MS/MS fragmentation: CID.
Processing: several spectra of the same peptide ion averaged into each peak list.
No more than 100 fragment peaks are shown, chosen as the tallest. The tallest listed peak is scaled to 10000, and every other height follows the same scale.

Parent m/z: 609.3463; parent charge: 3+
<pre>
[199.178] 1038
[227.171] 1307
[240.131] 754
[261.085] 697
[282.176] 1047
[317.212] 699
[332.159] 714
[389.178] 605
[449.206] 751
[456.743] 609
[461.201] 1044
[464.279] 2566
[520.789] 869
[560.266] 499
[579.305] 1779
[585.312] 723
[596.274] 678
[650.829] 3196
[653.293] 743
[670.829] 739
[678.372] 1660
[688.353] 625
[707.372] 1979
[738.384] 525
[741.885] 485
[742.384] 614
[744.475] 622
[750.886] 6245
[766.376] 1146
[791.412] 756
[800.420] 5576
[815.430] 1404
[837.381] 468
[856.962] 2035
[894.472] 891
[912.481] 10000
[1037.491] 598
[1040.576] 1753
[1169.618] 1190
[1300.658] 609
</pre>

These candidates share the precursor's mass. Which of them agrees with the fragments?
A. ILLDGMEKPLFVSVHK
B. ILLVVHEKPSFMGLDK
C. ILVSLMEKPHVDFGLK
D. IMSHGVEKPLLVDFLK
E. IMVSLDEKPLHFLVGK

C
Compare the matched b and y ions: 3 for A, 4 for B, 18 for C, 2 for D and 2 for E.

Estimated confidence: secure
Peak labels:
m/z 912.481: y8
m/z 750.886: y13^2
m/z 800.420: y14^2
m/z 650.829: y11^2
m/z 464.279: y4
m/z 856.962: y15^2
m/z 707.372: y12^2
m/z 579.305: y5
m/z 1040.576: y9
m/z 678.372: y6
m/z 815.430: y7
m/z 227.171: b2
m/z 1169.618: y10
m/z 461.201: SLME internal
m/z 199.178: a2
m/z 894.472: y8-H2O
m/z 520.789: y9^2
m/z 791.412: y14-H2O^2
m/z 449.206: PHVD internal
m/z 653.293: PHVDFG internal
m/z 585.312: y10^2
m/z 332.159: SLM internal
m/z 317.212: y3
m/z 261.085: ME internal
m/z 596.274: PHVDF internal
m/z 742.384: y13-H2O^2 isotope
m/z 456.743: y8^2
m/z 1300.658: y11
m/z 389.178: MEK internal
m/z 741.885: y13-H2O^2